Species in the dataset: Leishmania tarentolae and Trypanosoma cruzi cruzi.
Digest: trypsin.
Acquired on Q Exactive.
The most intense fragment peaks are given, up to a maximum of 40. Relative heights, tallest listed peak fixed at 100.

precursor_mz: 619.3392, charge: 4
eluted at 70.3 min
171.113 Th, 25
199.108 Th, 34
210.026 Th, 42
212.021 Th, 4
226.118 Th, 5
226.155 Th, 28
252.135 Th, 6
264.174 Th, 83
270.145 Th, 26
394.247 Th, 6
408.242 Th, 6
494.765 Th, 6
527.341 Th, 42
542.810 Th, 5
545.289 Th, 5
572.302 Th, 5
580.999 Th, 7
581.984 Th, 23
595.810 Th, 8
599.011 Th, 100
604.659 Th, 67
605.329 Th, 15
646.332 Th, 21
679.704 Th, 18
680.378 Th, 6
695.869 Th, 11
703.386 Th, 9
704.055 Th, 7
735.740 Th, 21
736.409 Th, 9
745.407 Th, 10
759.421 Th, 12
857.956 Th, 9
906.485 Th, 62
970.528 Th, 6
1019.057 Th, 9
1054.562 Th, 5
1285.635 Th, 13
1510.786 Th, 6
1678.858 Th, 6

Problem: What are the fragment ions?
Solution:
171.113  a2
199.108  b2
226.118  int PQ
226.155  int PK
252.135  b3-H2O
264.174  y4++
270.145  b3
394.247  int PAPK
494.765  y9++
527.341  y4
542.810  b11++
545.289  y10++
572.302  y16+++
595.810  y11++
604.659  y17+++
646.332  y12++
679.704  y19+++
695.869  y13++
703.386  y20+++
735.740  y21+++
745.407  y14++
759.421  y22+++
857.956  y16++
906.485  y17++
970.528  y18++
1019.057  y19++

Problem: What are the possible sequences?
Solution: TPAPAPKPPQVVTTTTTGSDPRVR
Probability: 99%

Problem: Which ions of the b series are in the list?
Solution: b2, b3 and b11.

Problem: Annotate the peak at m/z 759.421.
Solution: At m/z 759.421 the ion is y22+++, which denotes the last 22 residues (APAPKPPQVVTTTTTGSDPRVR), charge 3+.